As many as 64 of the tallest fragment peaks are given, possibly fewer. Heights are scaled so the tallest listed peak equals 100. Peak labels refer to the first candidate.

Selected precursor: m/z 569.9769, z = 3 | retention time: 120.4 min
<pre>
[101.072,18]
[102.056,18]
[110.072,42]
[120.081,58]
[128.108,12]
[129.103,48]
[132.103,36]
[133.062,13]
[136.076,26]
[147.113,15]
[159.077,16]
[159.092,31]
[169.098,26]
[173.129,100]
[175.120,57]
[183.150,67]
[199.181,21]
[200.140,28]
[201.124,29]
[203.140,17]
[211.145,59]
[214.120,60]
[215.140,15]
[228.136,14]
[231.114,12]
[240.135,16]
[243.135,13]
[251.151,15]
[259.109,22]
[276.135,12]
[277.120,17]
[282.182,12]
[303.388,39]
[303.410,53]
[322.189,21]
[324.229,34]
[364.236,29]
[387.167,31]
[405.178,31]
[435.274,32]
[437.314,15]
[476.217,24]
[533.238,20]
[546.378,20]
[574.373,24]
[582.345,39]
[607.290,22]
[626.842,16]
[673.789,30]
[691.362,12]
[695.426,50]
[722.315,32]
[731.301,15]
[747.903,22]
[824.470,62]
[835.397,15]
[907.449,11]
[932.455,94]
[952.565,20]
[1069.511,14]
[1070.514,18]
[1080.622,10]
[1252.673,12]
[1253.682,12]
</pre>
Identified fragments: {"175.120": "y1 +R", "322.189": "y2 +F", "435.274": "y3 +L", "582.345": "y4 +F", "695.426": "y5 +L", "824.470": "y6 +E", "952.565": "y7 +K", "1080.622": "y8 +Q", "1252.673": "y10 +GD", "626.842": "y10²⁺", "691.362": "y11²⁺ +E", "747.903": "y12²⁺ +L", "214.120": "b2 +VN", "101.072": "immonium Q", "102.056": "immonium E", "120.081": "immonium F", "1253.682": "y10 iso1"}
Call: VNLEGDQKELFLFR - very high
Modifications: none; Precursor mass error: +5.7 ppm; Intensity explained: 28%; Cleavages seen: 11 of 13; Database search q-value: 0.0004; Source protein: 10 kDa heat shock protein, mitochondrial (Dmel\CG11267, Q9VU35); Precursor neutral mass: 1706.909 Da; Residues the ladder does not order: V1-N2, G5-D6

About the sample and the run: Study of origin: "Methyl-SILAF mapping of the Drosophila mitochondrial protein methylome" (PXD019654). The sample was obtained from Drosophila melanogaster. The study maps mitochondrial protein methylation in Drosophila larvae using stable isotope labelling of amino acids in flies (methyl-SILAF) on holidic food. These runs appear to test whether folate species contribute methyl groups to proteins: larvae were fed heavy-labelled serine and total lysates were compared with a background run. Protein cleavage by trypsin. Which fragmentation method? HCD.